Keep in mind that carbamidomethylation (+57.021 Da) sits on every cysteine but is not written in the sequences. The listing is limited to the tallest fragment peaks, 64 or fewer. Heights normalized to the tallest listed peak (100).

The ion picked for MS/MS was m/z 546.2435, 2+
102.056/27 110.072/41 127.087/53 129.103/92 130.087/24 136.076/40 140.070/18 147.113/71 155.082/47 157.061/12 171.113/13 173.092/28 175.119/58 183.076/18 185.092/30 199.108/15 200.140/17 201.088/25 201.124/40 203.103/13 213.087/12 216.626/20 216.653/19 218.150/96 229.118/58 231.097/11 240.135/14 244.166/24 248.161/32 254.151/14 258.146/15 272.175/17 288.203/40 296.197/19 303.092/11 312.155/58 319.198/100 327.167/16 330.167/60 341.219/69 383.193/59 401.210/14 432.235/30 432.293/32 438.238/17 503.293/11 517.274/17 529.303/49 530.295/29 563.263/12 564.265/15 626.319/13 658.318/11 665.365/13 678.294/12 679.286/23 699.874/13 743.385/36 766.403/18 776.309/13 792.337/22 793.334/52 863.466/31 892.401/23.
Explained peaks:
175.119	y1 +R
288.203	y2 +I
563.263	y4 +CD
678.294	y5 +D
792.337	y6 +N
201.088	b2 +EA
183.076	b2-18
102.056	a1
173.092	a2
Call: EAVNDCDIR
Posterior probability: 0.90
Next best: none
Calculated monoisotopic mass: 1090.4713 Da; Precursor error: +1.0 ppm; Backbone bonds with an ion: 6 of 8; Organism: Homo sapiens; Measured neutral mass: 1090.472 Da

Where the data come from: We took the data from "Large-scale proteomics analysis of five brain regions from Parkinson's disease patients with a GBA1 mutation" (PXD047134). The sample material stems from Homo sapiens. Sample details: material: brain tissue; clinical group: idiopathic Parkinson's disease. Protease for the digest: trypsin. The instrument was Q Exactive HF, and the fragmentation method was HCD.